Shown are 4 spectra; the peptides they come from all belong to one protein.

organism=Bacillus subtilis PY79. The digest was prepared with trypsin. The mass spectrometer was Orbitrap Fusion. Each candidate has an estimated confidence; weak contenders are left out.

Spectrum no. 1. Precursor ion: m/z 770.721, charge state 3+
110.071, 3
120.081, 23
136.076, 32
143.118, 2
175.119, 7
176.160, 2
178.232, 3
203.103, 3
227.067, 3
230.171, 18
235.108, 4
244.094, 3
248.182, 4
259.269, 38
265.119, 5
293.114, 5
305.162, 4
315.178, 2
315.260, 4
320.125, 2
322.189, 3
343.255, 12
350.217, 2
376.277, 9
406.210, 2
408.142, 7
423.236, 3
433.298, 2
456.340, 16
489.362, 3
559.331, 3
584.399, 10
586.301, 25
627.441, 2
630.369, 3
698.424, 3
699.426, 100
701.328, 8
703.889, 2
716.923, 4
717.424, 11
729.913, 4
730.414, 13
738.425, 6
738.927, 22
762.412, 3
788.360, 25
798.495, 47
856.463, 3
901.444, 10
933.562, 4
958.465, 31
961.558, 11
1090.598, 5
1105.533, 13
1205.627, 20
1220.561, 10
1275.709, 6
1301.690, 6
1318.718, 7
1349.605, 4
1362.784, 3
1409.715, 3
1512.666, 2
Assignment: [+229.1629]-LIQDVYEDFGLSDYTFR - 99%
Ions assigned: y1 175.119, y2 322.189, y3 423.236, y4 586.301, y5 701.328, y6 788.360, y7 901.444, y8 958.465, y9 1105.533, y10 1220.561, y11 1349.605, y12 1512.666, b1 343.255, b2 456.340, b3 584.399, b4 699.426, b5 798.495, b6 961.558, b7 1090.598, b8 1205.627, b10 1409.715, y2-NH3 305.162, y3-NH3 406.210, a1 315.260, a6 933.562, internal QD 244.094, internal YT 265.119, internal YE 293.114, internal DFG 320.125, internal YED 408.142, F immonium 120.081, Y immonium 136.076, tag ion 230.171

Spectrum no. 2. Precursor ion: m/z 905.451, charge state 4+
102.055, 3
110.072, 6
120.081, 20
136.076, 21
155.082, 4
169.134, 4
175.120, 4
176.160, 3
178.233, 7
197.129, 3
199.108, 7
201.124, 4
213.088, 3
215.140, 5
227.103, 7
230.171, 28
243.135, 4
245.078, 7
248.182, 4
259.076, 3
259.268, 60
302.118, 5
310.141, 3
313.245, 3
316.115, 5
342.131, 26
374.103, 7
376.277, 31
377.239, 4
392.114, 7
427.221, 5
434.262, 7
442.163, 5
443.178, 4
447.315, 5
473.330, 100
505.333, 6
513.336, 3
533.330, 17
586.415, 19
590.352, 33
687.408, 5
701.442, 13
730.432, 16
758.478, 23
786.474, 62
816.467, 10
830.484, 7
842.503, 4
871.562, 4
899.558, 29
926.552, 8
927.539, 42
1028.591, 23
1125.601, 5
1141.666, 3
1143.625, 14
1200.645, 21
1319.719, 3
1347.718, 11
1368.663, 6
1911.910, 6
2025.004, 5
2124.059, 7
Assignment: [+229.1629]-FGVGPVIENGFYYDVEM[+15.9949]DEAITPEDLPK[+229.1629] - 99%
Ions assigned: y1 376.277, y2 473.330, y3 586.415, y4 701.442, y5 830.484, y6 927.539, y8 1141.666, b1 377.239, b2 434.262, b3 533.330, b4 590.352, b5 687.408, b6 786.474, b7 899.558, b8 1028.591, a3 505.333, a6 758.478, a7 871.562, internal GP 155.082, internal PV-CO 169.134, internal PV 197.129, internal TP 199.108, internal IT 215.140, internal PE 227.103, internal IE 243.135, internal DE 245.078, internal DEA 316.115, internal PED 342.131, internal EM[+15.9949]D-H2O 374.103, internal EM[+15.9949]D 392.114, internal YYD 442.163, internal TPED 443.178, E immonium 102.055, F immonium 120.081, Y immonium 136.076, tag ion 230.171

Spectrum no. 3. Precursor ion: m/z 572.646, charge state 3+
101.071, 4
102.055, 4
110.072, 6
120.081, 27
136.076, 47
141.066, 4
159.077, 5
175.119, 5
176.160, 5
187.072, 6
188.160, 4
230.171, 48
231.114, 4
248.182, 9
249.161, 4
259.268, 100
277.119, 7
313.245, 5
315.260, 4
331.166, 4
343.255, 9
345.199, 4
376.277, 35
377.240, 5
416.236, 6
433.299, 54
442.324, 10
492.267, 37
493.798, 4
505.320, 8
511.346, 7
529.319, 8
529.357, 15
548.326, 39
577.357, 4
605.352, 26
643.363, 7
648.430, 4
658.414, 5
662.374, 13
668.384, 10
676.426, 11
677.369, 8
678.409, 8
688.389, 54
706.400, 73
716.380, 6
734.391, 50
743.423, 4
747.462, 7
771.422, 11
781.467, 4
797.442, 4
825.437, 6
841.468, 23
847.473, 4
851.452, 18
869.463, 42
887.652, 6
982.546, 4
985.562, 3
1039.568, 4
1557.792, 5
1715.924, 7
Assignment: [+229.1629]-FDLTYIGEDGK[+229.1629] - 99%
Ions assigned: y1 376.277, y2 433.299, y3 548.326, y4 677.369, y5 734.391, y6 847.473, b1 377.240, b2 492.267, b3 605.352, b4 706.400, b5 869.463, b6 982.546, b7 1039.568, y5-H2O 716.380, b4-H2O 688.389, b5-H2O 851.452, a3 577.357, a4 678.409, a5 841.468, p 1715.924, internal GE-CO 159.077, internal GE 187.072, E immonium 102.055, F immonium 120.081, Y immonium 136.076, tag ion 230.171

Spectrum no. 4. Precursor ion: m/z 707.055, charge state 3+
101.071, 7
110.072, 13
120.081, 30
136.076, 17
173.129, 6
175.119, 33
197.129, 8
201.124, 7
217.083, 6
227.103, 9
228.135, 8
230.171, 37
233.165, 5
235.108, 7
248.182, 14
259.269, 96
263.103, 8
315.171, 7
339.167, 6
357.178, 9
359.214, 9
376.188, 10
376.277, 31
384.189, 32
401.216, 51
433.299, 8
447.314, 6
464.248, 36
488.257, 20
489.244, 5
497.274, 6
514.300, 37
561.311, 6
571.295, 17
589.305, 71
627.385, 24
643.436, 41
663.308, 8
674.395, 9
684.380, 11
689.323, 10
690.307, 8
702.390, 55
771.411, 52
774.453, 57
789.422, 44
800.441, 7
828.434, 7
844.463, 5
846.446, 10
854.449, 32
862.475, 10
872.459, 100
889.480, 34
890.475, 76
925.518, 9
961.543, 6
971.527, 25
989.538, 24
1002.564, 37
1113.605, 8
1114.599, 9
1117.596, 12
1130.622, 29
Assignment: [+229.1629]-EETLSTVQLDFLLPER - 99%
Ions assigned: y1 175.119, y3 401.216, y4 514.300, y5 627.385, y6 774.453, y7 889.480, y8 1002.564, y9 1130.622, b1 359.214, b2 488.257, b3 589.305, b4 702.390, b5 789.422, b6 890.475, b7 989.538, b8 1117.596, y3-NH3 384.189, y4-NH3 497.274, y9-NH3 1113.605, b3-H2O 571.295, b4-H2O 684.380, b5-H2O 771.411, b6-H2O 872.459, b7-H2O 971.527, a3 561.311, a4 674.395, a6 862.475, a7 961.543, internal LS-CO 173.129, internal LS 201.124, internal PE 227.103, internal VQ 228.135, internal DF-CO 235.108, internal DF 263.103, internal QLD 357.178, internal LDF 376.188, Q immonium 101.071, F immonium 120.081, tag ion 230.171, y9-NH3 iso1 1114.599

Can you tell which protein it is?
Threonine--tRNA ligase 1 (thrS, P18255).

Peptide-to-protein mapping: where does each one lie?
FGVGPVIENGFYYDVEMDEAITPEDLPK (95-122), LIQDVYEDFGLSDYTFR (407-423), EETLSTVQLDFLLPER (485-500), FDLTYIGEDGK (501-511).

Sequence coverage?
Residues covered: 72; residues in the protein: 643; coverage: 11%.